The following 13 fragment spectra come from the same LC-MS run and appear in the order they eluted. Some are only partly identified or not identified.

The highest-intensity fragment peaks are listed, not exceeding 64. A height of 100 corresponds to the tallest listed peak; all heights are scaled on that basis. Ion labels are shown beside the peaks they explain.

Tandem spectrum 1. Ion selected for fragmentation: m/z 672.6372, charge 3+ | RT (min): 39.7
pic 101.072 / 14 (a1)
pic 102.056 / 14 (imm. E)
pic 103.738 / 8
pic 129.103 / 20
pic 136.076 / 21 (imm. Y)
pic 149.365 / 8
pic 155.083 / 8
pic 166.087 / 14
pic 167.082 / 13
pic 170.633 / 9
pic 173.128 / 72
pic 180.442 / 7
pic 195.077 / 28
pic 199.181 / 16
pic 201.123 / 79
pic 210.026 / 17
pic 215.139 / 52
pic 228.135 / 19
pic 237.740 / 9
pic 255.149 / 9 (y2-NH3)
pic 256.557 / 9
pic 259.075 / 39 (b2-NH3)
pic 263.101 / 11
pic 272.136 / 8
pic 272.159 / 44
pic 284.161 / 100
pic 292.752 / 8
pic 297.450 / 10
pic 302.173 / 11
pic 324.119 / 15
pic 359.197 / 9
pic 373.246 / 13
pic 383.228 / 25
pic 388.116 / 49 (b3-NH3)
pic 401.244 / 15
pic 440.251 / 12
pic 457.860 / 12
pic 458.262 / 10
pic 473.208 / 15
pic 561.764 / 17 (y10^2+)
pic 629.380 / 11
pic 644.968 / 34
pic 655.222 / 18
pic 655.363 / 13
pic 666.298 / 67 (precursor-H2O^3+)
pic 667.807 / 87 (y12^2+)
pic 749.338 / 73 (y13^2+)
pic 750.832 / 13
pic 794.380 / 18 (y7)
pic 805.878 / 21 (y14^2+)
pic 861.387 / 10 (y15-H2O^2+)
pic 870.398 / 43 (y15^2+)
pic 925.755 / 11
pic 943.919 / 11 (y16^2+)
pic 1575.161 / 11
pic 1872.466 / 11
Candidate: QM[Oxidation]EIYPDRGDGYSQSPR isolated at M+1
Match confidence: 95%

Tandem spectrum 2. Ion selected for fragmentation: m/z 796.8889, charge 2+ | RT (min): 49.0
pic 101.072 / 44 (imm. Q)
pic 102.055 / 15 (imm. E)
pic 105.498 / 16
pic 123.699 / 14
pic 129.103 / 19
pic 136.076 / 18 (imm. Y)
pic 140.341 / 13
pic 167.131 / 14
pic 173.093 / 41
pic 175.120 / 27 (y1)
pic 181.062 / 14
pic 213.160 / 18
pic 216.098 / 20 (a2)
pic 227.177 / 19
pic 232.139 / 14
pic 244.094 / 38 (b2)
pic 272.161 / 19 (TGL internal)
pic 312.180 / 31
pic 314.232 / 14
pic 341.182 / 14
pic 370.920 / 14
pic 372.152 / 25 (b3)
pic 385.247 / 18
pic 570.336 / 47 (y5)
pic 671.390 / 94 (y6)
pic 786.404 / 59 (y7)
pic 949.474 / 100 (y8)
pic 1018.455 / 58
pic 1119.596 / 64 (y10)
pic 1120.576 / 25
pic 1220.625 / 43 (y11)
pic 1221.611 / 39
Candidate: NEQTGLYDTPVQAR isolated at M+1
Match confidence: 99%

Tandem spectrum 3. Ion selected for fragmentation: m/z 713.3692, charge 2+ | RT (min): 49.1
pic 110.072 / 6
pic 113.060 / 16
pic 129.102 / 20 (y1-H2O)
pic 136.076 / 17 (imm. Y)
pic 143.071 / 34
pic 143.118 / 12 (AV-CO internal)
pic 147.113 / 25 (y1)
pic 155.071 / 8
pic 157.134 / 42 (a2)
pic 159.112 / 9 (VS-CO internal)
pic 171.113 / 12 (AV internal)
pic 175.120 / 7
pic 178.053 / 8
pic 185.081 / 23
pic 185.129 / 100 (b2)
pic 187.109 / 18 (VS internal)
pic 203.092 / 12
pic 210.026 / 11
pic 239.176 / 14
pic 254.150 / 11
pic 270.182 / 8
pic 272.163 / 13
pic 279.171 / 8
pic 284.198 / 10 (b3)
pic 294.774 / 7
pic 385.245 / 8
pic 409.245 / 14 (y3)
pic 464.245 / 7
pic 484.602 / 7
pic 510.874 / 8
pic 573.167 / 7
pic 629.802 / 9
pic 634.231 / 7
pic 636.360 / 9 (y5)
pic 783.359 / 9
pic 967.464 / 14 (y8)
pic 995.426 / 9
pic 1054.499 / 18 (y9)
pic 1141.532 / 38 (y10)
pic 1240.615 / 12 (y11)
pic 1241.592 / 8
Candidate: IAVSSSEDQVYVK isolated at M+1
Match confidence: 99%

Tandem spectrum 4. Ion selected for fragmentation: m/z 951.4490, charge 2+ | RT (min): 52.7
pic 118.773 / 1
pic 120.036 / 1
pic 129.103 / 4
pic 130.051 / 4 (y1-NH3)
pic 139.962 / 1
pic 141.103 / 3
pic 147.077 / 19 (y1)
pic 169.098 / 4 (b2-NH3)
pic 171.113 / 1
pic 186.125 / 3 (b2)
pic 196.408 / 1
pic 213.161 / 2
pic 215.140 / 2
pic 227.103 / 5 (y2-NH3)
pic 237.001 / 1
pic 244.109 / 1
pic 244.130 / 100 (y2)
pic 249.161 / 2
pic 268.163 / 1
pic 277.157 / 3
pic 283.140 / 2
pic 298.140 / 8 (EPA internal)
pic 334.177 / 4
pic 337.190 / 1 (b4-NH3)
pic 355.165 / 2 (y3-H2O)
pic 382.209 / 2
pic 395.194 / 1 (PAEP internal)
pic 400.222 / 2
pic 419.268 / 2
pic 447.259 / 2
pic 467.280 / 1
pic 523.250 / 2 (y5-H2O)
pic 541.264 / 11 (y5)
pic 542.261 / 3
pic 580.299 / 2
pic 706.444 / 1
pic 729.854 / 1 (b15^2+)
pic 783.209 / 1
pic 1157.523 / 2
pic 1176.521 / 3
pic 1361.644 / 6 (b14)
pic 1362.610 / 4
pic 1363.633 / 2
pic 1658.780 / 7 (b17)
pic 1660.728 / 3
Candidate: GKPAFSGELNSSGEPAEPQ
Match confidence: 90%

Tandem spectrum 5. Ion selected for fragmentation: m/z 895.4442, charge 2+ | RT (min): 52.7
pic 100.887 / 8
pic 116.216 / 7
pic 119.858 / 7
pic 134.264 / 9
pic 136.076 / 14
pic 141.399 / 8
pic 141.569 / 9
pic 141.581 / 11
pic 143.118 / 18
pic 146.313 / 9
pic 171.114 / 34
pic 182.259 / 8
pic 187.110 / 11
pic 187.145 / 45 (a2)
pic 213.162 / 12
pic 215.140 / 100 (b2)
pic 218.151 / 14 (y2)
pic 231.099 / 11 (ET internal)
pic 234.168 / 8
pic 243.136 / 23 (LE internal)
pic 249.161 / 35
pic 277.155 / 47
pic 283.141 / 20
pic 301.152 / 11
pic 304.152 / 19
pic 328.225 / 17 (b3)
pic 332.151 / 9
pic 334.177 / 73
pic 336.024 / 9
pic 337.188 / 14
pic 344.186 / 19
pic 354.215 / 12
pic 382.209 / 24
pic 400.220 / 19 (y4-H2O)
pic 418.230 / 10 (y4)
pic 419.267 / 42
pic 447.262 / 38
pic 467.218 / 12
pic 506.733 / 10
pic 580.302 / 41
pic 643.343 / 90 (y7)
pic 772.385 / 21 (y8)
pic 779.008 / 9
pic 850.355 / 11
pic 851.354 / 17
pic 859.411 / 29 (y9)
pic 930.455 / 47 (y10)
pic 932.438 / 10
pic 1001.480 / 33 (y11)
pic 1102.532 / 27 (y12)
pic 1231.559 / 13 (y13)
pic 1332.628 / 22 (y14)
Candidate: TLLETETAASEPGAAEAK isolated at M+1
Match confidence: 90%

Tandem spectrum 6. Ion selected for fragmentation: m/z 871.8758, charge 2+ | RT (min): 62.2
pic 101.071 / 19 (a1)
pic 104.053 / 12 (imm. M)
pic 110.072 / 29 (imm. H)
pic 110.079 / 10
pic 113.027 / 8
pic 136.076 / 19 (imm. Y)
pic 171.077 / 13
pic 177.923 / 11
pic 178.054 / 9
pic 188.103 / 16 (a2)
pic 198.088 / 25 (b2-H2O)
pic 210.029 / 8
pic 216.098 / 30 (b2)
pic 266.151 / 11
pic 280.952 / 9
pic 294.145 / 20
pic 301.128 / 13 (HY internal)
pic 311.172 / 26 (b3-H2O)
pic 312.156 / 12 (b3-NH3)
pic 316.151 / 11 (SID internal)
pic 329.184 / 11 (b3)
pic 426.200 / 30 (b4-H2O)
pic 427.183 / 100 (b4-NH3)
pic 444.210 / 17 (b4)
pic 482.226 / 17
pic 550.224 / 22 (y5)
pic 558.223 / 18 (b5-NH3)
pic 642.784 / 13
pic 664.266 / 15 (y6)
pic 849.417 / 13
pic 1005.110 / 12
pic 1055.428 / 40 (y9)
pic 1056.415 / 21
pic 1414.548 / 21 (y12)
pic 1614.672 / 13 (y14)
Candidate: QSIDMINNYNHYSGS
Match confidence: 99%

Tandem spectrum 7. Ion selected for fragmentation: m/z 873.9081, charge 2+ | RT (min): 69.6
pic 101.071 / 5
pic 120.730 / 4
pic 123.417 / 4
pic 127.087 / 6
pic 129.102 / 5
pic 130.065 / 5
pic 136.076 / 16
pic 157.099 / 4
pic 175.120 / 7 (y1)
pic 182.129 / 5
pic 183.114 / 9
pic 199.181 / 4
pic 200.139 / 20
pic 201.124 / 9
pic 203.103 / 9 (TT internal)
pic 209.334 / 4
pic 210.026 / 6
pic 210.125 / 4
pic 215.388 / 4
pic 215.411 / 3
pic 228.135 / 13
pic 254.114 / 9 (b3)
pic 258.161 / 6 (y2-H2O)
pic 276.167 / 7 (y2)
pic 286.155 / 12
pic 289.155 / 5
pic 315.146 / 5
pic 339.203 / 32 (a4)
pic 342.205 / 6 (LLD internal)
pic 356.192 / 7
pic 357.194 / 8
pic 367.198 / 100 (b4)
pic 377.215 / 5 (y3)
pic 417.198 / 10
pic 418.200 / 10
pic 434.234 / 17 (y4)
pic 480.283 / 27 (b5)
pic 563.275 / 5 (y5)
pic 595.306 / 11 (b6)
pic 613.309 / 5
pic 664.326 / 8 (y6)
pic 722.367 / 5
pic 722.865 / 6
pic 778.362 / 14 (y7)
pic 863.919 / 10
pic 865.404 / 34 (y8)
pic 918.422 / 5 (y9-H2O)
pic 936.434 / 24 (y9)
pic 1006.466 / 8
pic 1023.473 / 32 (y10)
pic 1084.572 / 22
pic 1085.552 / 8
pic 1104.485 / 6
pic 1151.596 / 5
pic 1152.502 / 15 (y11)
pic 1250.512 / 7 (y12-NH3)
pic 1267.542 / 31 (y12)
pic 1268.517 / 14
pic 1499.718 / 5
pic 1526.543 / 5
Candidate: VN[Ammonia-loss]GLLDESASNTEGTTR
Match confidence: 70%
Close rivals: other [30%]

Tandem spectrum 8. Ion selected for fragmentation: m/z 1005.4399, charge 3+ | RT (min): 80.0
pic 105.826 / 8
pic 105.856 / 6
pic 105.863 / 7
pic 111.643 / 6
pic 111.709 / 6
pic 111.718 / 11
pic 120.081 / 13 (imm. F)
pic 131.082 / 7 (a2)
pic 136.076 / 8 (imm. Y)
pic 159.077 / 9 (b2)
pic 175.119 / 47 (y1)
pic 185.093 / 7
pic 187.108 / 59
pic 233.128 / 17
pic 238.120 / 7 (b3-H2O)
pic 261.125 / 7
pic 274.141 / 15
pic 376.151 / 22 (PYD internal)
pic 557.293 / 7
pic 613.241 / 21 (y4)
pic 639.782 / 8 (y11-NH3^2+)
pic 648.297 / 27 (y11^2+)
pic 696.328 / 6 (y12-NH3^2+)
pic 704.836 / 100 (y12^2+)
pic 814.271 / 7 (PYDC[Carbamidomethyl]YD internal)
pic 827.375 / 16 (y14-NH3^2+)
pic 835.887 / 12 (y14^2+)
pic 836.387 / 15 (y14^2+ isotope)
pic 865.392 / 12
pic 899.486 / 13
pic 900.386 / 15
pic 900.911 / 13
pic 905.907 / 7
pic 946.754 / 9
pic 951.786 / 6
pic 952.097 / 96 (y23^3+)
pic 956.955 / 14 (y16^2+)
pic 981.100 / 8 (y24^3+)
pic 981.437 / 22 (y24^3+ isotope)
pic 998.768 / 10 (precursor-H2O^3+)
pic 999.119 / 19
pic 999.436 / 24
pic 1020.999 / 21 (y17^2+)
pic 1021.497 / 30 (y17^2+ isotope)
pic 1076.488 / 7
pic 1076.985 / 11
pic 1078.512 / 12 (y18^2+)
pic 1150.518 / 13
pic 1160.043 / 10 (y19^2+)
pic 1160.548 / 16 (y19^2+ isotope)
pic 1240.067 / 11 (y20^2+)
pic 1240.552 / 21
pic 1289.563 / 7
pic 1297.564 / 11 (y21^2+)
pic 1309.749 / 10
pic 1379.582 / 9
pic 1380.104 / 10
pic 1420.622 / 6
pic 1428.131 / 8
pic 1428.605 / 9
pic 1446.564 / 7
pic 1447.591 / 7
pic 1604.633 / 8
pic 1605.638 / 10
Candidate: ASPYDC[Carbamidomethyl]YDKLEFDIPVGTRGDC[Carbamidomethyl]YDR isolated at M+2
Match confidence: 90%

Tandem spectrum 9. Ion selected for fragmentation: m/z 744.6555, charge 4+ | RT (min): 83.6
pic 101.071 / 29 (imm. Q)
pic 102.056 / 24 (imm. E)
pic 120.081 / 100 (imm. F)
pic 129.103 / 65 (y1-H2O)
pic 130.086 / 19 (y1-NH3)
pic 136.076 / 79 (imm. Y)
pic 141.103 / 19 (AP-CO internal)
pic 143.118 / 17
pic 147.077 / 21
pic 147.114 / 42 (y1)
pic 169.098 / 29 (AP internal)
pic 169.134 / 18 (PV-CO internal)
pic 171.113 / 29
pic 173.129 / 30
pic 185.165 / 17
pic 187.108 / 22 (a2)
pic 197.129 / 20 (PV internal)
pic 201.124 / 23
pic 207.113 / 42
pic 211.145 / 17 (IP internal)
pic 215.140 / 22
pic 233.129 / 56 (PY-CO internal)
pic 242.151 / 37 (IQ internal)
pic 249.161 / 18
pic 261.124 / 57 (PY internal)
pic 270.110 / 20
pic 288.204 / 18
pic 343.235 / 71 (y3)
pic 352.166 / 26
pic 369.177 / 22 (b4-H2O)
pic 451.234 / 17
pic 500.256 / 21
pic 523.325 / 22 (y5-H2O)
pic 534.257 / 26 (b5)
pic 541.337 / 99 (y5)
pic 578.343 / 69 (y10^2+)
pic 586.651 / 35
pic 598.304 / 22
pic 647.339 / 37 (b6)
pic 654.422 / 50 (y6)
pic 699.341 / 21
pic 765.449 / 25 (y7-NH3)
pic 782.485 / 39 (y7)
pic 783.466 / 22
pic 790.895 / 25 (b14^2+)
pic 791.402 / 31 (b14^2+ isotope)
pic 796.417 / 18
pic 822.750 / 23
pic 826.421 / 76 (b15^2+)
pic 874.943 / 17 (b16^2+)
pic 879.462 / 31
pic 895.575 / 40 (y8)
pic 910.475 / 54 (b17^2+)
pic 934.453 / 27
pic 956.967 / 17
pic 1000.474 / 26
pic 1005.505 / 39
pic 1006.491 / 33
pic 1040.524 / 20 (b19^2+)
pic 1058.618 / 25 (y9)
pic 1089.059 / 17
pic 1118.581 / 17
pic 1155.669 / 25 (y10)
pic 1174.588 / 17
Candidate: VDTAFIPKHEEELAAPAPYIQLPTPVK isolated at M+1
Match confidence: 99%

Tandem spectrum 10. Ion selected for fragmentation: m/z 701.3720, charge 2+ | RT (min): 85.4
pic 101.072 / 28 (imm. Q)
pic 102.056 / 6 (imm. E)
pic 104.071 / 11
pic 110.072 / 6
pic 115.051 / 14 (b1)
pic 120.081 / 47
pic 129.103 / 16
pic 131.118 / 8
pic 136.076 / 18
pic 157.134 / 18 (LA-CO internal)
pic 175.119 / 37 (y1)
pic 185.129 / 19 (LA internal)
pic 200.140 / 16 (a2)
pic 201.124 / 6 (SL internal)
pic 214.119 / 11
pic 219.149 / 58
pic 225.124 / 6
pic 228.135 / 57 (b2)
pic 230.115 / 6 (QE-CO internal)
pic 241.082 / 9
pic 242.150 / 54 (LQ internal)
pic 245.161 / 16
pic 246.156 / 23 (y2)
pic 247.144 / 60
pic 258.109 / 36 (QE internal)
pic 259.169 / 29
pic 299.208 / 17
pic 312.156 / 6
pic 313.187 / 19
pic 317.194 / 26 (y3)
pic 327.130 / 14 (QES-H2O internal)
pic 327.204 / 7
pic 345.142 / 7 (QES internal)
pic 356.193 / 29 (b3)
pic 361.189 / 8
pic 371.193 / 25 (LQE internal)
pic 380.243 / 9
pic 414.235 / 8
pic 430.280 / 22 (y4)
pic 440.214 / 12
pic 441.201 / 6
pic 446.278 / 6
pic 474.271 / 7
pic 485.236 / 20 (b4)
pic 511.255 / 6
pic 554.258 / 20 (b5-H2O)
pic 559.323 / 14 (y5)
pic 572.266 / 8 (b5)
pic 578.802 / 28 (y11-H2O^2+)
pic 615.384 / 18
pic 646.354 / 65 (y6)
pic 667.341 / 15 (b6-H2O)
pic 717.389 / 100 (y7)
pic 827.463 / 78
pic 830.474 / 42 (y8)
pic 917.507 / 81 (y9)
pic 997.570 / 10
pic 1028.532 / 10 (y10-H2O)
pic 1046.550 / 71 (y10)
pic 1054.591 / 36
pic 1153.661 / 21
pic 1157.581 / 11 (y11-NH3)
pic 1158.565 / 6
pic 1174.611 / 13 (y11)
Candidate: [Carbamyl]-ALQESLASELAAR
Match confidence: 85%
Close rivals: other [15%]

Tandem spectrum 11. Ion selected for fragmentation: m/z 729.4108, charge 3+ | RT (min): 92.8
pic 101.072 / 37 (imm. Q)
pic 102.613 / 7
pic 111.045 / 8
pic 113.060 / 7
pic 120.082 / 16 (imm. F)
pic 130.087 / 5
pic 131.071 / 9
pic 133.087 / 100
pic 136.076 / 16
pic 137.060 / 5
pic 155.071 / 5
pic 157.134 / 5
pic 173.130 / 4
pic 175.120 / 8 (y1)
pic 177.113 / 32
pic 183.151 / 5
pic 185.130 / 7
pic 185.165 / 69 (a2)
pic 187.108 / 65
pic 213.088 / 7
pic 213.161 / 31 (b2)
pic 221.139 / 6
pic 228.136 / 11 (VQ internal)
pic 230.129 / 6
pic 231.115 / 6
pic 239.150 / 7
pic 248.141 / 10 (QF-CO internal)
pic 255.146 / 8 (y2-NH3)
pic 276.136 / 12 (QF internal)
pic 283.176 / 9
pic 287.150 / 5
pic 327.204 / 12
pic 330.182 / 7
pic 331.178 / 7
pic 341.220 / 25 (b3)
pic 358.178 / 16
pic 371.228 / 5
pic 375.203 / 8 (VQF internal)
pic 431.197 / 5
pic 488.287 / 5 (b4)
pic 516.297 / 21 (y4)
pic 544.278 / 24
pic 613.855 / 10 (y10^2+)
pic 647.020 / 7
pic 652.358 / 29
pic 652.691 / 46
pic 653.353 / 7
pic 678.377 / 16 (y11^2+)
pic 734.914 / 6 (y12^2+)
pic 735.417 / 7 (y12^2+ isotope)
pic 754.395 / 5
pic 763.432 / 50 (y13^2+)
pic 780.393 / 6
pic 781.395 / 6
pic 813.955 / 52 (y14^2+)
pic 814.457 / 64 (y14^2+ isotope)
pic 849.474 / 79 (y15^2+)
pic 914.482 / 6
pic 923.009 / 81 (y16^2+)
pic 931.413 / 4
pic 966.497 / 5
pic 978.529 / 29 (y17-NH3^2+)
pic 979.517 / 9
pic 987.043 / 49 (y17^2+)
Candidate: LVQFATGIENIRDVIPFPR isolated at M+1
Match confidence: 99%

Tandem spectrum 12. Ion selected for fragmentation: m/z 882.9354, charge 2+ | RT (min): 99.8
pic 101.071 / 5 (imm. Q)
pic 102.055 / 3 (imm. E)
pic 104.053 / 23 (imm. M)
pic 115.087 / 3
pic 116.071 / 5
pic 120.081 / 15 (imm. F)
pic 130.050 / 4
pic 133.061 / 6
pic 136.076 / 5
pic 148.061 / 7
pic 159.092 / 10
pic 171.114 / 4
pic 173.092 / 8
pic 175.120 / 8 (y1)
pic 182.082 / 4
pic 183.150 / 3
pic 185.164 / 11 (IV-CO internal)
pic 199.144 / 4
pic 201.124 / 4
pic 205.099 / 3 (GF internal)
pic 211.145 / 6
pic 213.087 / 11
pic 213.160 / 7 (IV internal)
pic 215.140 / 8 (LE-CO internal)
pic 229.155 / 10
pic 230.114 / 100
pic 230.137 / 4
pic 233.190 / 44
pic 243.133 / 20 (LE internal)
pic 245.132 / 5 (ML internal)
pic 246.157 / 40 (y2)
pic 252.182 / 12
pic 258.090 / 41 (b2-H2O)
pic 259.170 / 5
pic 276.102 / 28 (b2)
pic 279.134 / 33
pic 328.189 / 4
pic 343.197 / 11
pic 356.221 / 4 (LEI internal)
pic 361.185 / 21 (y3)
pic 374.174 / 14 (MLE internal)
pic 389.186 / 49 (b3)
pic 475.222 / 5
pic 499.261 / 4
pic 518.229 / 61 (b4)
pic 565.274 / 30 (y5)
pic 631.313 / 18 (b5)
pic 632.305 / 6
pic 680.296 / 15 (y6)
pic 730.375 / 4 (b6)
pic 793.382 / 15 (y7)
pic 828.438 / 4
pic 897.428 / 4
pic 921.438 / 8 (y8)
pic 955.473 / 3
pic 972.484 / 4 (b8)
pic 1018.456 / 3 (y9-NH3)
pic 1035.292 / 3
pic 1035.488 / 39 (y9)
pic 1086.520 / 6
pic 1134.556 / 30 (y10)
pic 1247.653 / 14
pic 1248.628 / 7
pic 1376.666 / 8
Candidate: [Carbamyl]-TMLEIVNQLDGFDAR
Match confidence: 90%

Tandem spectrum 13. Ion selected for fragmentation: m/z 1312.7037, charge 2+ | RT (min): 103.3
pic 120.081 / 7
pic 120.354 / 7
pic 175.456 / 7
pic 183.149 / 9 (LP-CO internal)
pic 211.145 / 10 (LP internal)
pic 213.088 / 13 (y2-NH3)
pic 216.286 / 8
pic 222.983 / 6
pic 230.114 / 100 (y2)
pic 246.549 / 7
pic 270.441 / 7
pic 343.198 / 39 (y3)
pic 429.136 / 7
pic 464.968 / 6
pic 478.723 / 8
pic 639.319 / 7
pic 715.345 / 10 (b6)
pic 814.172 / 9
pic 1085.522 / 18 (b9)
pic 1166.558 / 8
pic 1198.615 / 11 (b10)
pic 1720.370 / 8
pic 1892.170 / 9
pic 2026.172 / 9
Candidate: IVWNSDIQEIILSTNSGQIGILPN
Match confidence: 60%
Close rivals: other [40%]

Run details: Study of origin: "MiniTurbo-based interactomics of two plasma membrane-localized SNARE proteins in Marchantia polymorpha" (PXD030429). Sample species: Marchantia polymorpha. Enzyme used for proteolysis: trypsin. Tandem mass spectra were obtained on Q Exactive by means of HCD fragmentation.